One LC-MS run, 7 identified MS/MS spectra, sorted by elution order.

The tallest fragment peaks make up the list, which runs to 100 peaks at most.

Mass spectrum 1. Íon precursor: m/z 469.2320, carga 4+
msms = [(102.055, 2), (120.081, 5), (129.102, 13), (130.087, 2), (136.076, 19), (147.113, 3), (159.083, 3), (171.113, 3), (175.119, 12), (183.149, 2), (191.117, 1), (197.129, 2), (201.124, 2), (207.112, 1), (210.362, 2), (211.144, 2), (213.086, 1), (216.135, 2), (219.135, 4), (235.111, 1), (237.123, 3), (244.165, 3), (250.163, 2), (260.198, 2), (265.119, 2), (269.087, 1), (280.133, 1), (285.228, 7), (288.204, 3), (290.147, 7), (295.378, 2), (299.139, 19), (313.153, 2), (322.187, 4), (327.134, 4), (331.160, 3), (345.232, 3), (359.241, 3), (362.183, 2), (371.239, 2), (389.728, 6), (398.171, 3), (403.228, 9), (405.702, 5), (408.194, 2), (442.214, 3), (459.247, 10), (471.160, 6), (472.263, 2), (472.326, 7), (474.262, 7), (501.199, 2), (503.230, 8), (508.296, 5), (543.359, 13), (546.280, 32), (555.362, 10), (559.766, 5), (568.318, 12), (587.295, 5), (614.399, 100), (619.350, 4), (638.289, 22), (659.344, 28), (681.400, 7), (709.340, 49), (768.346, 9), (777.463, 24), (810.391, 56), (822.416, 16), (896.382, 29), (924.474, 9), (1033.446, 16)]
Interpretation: AVSKDYTDALTYSHFR - 0.90
Chemical formula: C84H124N22O27 | Monoisotopic mass: 1872.9006 Da | Cleavages seen: 7 of 15 | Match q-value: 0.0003
Fragment ions: 175.12 is y1, 322.19 is y2, 459.25 is y3, 546.28 is y4, 709.34 is y5, 810.39 is y6, 405.70 is y6++, 171.11 is b2, 313.15 is int. SKD-H2O, 331.16 is int. SKD, 120.08 is immonium F, 136.08 is immonium Y

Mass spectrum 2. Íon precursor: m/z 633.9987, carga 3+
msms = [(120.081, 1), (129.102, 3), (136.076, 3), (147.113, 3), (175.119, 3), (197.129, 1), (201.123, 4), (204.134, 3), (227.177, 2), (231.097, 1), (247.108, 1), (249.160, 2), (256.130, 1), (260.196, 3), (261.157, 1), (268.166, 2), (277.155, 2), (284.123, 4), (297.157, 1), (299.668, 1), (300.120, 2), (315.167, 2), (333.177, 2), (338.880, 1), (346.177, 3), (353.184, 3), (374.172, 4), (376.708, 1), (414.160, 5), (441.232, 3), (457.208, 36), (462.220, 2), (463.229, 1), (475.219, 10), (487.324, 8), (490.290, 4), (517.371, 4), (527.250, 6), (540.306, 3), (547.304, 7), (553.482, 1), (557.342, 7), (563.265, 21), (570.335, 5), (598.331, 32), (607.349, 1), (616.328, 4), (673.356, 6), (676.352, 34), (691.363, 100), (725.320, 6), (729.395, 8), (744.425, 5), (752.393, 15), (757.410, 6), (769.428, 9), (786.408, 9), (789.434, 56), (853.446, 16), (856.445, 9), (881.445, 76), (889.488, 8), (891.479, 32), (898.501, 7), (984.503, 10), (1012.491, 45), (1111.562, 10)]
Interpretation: VRDVQPGEMVIITEEGK - 0.99
Chemical formula: C81H138N22O28S | Monoisotopic mass: 1898.9772 Da | Cleavages seen: 11 of 16 | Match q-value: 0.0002
Fragment ions: 147.11 is y1, 204.13 is y2, 333.18 is y3, 462.22 is y4, 563.27 is y5, 676.35 is y6, 789.43 is y7, 598.33 is b5, 299.67 is b5++, 752.39 is b7, 376.71 is b7++, 881.45 is b8, 441.23 is b8++, 1012.49 is b9, 1111.56 is b10, 129.10 is y1-H2O, 315.17 is y3-H2O, 120.08 is b2-NH3++, 570.34 is a5, 227.18 is int. II, 231.10 is int. TE, 284.12 is int. PGE

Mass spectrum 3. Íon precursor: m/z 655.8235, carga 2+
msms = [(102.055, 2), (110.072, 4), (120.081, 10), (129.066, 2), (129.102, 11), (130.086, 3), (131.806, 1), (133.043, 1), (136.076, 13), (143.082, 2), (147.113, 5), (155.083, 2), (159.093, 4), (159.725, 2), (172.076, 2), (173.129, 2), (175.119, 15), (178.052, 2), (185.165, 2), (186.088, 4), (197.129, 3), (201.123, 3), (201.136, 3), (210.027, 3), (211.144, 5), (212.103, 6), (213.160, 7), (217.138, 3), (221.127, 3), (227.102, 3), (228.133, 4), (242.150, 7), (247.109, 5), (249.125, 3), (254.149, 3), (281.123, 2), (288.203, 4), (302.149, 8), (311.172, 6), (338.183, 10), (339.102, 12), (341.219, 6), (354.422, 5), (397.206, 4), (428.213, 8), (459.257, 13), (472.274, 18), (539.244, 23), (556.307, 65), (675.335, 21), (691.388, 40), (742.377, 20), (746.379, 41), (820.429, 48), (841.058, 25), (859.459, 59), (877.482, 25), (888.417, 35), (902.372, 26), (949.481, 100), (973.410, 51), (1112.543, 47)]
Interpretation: TPYEEFAGAIGR - 0.90
Chemical formula: C59H87N15O19 | Monoisotopic mass: 1309.6303 Da | Cleavages seen: 5 of 11 | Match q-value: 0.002
Fragment ions: 175.12 is y1, 691.39 is y7, 820.43 is y8, 949.48 is y9, 1112.54 is y10, 242.15 is int. GAI, 102.06 is immonium E, 120.08 is immonium F, 136.08 is immonium Y

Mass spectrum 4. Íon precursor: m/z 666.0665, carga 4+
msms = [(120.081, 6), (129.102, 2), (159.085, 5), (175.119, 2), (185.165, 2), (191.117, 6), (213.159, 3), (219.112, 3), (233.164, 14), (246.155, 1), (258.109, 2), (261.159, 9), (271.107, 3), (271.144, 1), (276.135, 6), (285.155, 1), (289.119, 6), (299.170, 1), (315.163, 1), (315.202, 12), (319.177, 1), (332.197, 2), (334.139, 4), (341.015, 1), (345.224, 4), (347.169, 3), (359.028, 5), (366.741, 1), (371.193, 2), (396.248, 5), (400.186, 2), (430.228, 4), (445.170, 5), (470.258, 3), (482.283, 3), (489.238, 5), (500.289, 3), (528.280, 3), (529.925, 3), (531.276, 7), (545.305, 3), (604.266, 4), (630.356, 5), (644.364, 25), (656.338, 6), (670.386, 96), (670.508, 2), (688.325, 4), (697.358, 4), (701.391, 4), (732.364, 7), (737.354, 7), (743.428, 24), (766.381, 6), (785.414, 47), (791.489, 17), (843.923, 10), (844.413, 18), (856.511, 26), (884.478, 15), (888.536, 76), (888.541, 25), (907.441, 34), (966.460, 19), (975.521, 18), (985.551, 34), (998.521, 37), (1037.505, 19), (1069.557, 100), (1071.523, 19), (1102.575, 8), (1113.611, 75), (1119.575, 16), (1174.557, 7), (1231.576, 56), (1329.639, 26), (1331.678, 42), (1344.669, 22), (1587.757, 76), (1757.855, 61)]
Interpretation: TGAMNSGDGIAVGWLGHASFKDQEGR - 0.90
Chemical formula: C113H173N35O38S | Monoisotopic mass: 2660.2401 Da | Cleavages seen: 12 of 25 | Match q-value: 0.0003
Fragment ions: 175.12 is y1, 489.24 is y4, 604.27 is y5, 732.36 is y6, 966.46 is y8, 1037.51 is y9, 1174.56 is y10, 1231.58 is y11, 1344.67 is y12, 1587.76 is y14, 529.93 is y14+++, 843.92 is y15++, 1757.86 is y16, 120.08 is immonium F
Probable co-eluting peptide: FLANVDPIDVAR, charge 2, m/z 665.36; its peaks: 246.16 is y2, 261.16 is b2, 332.20 is b3, 345.22 is y3, 545.31 is b5, 670.39 is y6, 785.41 is y7, 884.48 is y8, 998.52 is y9, 1069.56 is y10

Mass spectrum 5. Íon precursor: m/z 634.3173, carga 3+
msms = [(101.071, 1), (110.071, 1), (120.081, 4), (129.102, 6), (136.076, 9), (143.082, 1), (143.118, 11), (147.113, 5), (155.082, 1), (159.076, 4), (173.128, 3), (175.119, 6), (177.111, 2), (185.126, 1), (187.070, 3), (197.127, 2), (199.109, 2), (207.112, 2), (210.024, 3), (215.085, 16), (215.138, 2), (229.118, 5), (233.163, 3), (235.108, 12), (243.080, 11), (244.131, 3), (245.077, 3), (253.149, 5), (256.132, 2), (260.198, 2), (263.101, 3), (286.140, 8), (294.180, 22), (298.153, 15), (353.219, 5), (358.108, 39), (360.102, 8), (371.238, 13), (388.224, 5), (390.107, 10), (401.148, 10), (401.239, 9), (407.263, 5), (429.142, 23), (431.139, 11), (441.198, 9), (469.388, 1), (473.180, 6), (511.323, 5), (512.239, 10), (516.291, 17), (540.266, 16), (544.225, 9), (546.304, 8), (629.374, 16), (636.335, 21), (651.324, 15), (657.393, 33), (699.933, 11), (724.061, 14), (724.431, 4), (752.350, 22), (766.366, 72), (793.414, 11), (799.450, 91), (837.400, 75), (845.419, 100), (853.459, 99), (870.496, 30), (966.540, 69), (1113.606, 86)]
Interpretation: GLDIDNC(+57.02)FISHIQVNR - 0.99
Chemical formula: C81H129N25O26S | Monoisotopic mass: 1899.9261 Da | Cleavages seen: 8 of 15 | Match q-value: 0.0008
Fragment ions: 175.12 is y1, 388.22 is y3, 516.29 is y4, 629.37 is y5, 853.46 is y7, 966.54 is y8, 1113.61 is y9, 286.14 is b3, 143.12 is a2, 390.11 is int. DNC(+57.02), 101.07 is immonium Q, 110.07 is immonium H, 120.08 is immonium F

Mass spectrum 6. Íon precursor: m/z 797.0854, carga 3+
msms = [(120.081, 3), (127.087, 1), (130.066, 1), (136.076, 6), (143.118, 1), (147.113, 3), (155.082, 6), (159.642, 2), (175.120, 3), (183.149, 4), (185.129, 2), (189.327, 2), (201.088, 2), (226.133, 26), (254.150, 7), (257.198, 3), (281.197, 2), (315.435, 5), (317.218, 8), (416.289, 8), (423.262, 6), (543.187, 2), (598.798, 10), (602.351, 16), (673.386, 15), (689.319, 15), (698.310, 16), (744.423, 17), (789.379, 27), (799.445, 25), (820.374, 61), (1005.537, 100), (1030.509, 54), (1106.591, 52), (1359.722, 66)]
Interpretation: YGGKEDLGPLPGVTGGFAAGEVGLK - 0.90
Chemical formula: C108H169N27O34 | Monoisotopic mass: 2388.2325 Da | Cleavages seen: 10 of 24 | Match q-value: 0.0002
Fragment ions: 147.11 is y1, 317.22 is y3, 416.29 is y4, 602.35 is y6, 673.39 is y7, 744.42 is y8, 1005.54 is y11, 1106.59 is y12, 1359.72 is y15, 820.37 is b8, 1030.51 is b10, 127.09 is int. GP-CO, 155.08 is int. GP, 254.15 is int. PGV, 120.08 is immonium F, 136.08 is immonium Y

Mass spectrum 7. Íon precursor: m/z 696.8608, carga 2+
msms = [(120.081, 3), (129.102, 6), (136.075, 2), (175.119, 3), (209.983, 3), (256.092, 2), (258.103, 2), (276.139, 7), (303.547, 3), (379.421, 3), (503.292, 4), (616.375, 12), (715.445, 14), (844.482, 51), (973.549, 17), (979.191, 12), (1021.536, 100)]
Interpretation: GTDFQEVLQSLR - 0.90
Chemical formula: C60H97N17O21 | Monoisotopic mass: 1391.7045 Da | Cleavages seen: 5 of 11 | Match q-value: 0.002
Fragment ions: 175.12 is y1, 503.29 is y4, 616.38 is y5, 715.45 is y6, 844.48 is y7, 256.09 is b3-H2O, 120.08 is immonium F

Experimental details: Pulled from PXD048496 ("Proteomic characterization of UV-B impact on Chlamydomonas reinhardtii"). The sample was prepared from Chlamydomonas reinhardtii. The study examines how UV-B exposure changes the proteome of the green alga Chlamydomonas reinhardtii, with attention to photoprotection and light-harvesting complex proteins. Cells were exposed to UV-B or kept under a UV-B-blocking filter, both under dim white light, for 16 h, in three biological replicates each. Sample conditions: material: cells, membrane-enriched pellet; treatment: UV-B; time: 16 h; medium: High Salt Medium. Proteins were proteolysed with trypsin. Data were collected on Q Exactive HF.